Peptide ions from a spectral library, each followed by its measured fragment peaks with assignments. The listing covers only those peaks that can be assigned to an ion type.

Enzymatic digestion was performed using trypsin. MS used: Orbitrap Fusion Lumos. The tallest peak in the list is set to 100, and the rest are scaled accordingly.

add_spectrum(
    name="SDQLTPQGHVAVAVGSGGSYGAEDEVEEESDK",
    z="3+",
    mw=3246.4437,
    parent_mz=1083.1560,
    mz=np.array([101.071,102.054,110.071,115.050,129.065,129.102,130.085,136.075,143.118,145.060,147.112,171.112,202.082,203.066,221.090,226.119,242.149,244.092,262.139,331.123,331.159,349.170,365.194,416.216,420.199,444.208,460.207,478.213,519.268,527.246,528.231,545.255,558.777,589.247,590.304,607.254,718.295,736.301,835.373,946.429,964.431,1063.521,1079.443,1134.555,1208.470,1233.628,1279.519,1304.657,1336.534,1499.601]),
    I=np.array([42,5,8,5,5,14,7,27,5,12,19,9,10,25,8,13,11,15,18,75,7,43,14,9,22,19,13,38,48,15,9,20,10,13,48,53,21,100,44,14,65,25,51,23,19,18,35,47,95,15]),
    annotation=["Imm-Q","Imm-E","Imm-H","int(GG)","int(GA)","y1-H2O","y1-NH3","Imm-Y","int(VA-CO)","int(GS)","y1","int(VA)","int(GSG)","b2","int(YG)","int(PQ)","int(QL)","int(DQ)","y2","b3","y3-H2O","y3","int(GHVA)","a4","int(PQGH)","b4","y4-H2O","y4","int(PQGHV)","b5-H2O","b5-NH3","b5","b11-H2O^2","y5-H2O","int(PQGHVA)","y5","y6-H2O","y6","y7","b9-H2O","b9","b10","y9","b11","y10","b12","y11","b13","y12","y13"]
)
Match probability: 0.99

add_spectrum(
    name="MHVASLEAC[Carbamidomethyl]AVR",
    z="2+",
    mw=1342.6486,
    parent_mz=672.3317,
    mz=np.array([104.051,110.071,143.117,171.112,173.128,175.118,201.123,209.139,237.134,241.112,243.132,269.106,308.173,350.160,368.174,439.208,526.242,576.292,663.816,705.334,818.418,905.449,976.486,1057.534,1075.553,1212.617]),
    I=np.array([1,15,5,13,5,6,7,10,7,11,2,99,2,2,36,3,2,10,2,11,12,37,100,3,87,13]),
    annotation=["Imm-M","Imm-H","int(VA-CO)","int(VA)","int(SL-CO)","y1","int(SL)","int(HV-CO)","int(HV)","a2","int(LE)","b2","int(HVA)","b3-H2O","b3","b4","b5","y5","prec-NH3^2","y6","y7","y8","y9","y10-H2O","y10","y11"]
)
Match probability: 0.99

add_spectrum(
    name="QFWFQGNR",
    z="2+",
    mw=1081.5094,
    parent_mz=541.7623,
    mz=np.array([101.071,120.081,158.093,159.091,175.119,186.087,248.139,258.123,276.134,306.160,329.155,334.154,346.182,444.202,445.186,456.231,457.214,462.211,474.241,591.268,604.282,621.308,790.362,807.388,954.454]),
    I=np.array([5,18,6,54,15,88,25,24,12,7,3,4,34,5,16,4,12,6,43,3,7,81,16,100,12]),
    annotation=["a1","Imm-F","y1-NH3","Imm-W","y1","int(QG)","a2","b2-H2O","b2","int(FW-CO)","y3-NH3","int(FW)","y3","b3-H2O","b3-NH3","y4-H2O","y4-NH3","b3","y4","b4-H2O","y5-NH3","y5","y6-NH3","y6","y7"]
)
Match probability: 0.99

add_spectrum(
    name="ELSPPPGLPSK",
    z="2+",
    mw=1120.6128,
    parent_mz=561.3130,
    mz=np.array([102.055,129.102,130.086,147.112,155.081,157.097,167.081,167.117,185.092,195.112,201.123,215.138,225.123,234.144,243.133,264.134,282.144,312.153,313.185,330.165,331.197,365.218,387.728,409.210,444.281,462.271,501.298,549.301,598.354,677.400,695.407,774.443,792.459,861.481,879.492]),
    I=np.array([1,2,1,3,1,10,2,1,8,3,2,28,7,3,11,4,2,9,1,2,15,7,1,2,1,9,2,5,27,4,99,1,100,3,24]),
    annotation=["a1","y1-H2O","y1-NH3","y1","int(PG)","int(SP-CO)","int(SP-H2O)","int(PP-CO)","int(SP)","int(PP)","int(LS)","a2","b2-H2O","y2","b2","int(SPP-H2O)","int(SPP)","b3-H2O","y3-H2O","b3","y3","int(PPGL)","y8-H2O^2","b4-H2O","y4","int(PPPGL)","y5","int(PPGLPS)","y6","y7-H2O","y7","y8-H2O","y8","y9-H2O","y9"]
)
Match probability: 0.99

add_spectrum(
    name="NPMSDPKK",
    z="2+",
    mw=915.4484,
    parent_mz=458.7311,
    mz=np.array([104.052,129.102,130.086,147.113,184.107,195.076,201.105,212.103,226.154,229.100,275.207,325.128,326.115,334.106,341.182,343.143,354.250,372.260,413.146,431.157,450.219,487.284,527.190,545.206,574.319,687.351,705.359,802.409]),
    I=np.array([12,45,13,23,8,12,16,11,57,10,10,5,17,4,10,11,7,100,4,41,6,6,9,6,31,4,38,46]),
    annotation=["Imm-M","y1-H2O","y1-NH3","y1","a2","b2-NH3","int(PM-CO)","b2","int(PK)","int(PM)","y2","b3-H2O","b3-NH3","int(MSD)","int(DPK)","b3","y3-H2O","y3","b4-NH3","int(PMSD)","prec-NH3^2","y4","b5-H2O","b5","y5","y6-H2O","y6","y7"]
)
Match probability: 0.99

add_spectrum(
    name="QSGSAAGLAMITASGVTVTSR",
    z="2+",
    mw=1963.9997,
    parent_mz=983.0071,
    mz=np.array([101.070,117.066,145.061,158.093,159.076,175.118,188.102,198.088,199.071,200.102,216.097,242.150,245.131,255.109,262.150,273.119,287.135,313.186,342.140,343.124,360.148,363.199,413.176,414.161,431.185,462.267,484.219,485.198,502.227,541.235,542.220,563.312,654.318,655.309,662.384,672.328,719.403,725.361,726.342,743.367,806.434,877.469,960.517,961.479,974.007,978.519,1091.603,1222.641,1275.659,1293.679,1406.757,1463.785,1534.828,1605.870]),
    I=np.array([3,2,2,2,2,11,2,8,3,4,8,4,2,4,5,4,4,3,6,8,4,11,13,10,4,5,7,15,3,5,25,13,7,13,2,2,13,5,11,5,22,26,2,2,6,83,60,70,2,100,19,55,15,6]),
    annotation=["a1","int(SG-CO)","int(SG)","y1-NH3","int(SA)","y1","a2","b2-H2O","b2-NH3","int(AAG)","b2","int(AGL)","int(MI)","b3-H2O","y2","b3","int(GSAA)","int(AAGL)","b4-H2O","b4-NH3","b4","y3","b5-H2O","b5-NH3","b5","y4","b6-H2O","b6-NH3","b6","b7-H2O","b7-NH3","y5","b8-H2O","b8-NH3","y6","b8","y7","b9-H2O","b9-NH3","b9","y8","y9","y10-H2O","y10-NH3","prec-H2O^2","y10","y11","y12","y13-H2O","y13","y14","y15","y16","y17"]
)
Match probability: 0.99